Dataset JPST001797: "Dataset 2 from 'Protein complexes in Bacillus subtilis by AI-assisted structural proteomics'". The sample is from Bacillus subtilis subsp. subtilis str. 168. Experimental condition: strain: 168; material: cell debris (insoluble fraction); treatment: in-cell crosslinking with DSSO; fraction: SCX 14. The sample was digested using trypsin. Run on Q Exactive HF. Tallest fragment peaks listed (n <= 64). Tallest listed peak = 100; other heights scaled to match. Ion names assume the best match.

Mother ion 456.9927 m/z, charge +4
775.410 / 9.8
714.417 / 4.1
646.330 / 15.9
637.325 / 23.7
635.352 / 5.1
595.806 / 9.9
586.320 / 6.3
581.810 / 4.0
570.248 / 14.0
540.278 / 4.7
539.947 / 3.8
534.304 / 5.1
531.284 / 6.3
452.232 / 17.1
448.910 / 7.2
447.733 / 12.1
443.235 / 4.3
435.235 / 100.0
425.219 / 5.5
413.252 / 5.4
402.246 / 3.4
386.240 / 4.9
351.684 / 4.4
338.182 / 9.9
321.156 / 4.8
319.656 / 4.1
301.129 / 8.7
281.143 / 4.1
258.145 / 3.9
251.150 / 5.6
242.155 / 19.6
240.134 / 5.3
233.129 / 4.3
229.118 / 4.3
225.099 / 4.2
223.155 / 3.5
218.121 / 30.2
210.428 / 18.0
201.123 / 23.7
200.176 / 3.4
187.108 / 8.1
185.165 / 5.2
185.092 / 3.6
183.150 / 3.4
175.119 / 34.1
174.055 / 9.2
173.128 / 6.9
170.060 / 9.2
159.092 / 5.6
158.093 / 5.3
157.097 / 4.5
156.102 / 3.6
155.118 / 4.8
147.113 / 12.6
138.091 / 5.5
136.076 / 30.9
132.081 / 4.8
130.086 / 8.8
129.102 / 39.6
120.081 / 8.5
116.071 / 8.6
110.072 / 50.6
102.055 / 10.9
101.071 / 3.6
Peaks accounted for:
immonium E	102.055
immonium Y	136.076
int PS-CO	157.097
y1-NH3	158.093
int SL-CO	173.128
y1	175.119
int PS	185.092
int SL	201.123
y3++	218.121
int EK-H2O	240.134
int EK	258.145
y2-NH3	321.156
y2	338.182
b4	386.240
y3	435.235
b10++	531.284
y4	534.304
b6	586.320
b11++	595.806
y5	635.352
b12-H2O++	637.325
b12++	646.330
b7	714.417
Hits:
1. KGSLAEKPSYETVPYR 99%
Modifications: none; Elemental formula: C82H129N21O26; Theoretical neutral mass: 1823.9418 Da; Bonds covered: 9 of 15; Protein: AB hydrolase superfamily protein YfhM (yfhM, O31581); Position in protein: 215-230; Taxon: Bacillus subtilis